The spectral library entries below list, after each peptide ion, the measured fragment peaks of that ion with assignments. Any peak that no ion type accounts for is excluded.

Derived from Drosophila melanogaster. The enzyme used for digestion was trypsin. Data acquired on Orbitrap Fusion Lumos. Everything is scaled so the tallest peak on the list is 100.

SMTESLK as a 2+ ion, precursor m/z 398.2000
86.10 14 imm L/I
102.06 2 imm E
104.05 2 imm M
129.10 14 y1-18
130.09 8 y1-17
147.11 17 y1
191.09 40 a2
219.08 6 b2
231.10 9 TE internal
260.20 9 y2
300.12 11 TES-18 internal
318.13 12 TES internal
347.23 26 y3
476.28 6 y4
577.33 100 y5
708.36 7 y6
Certainty: high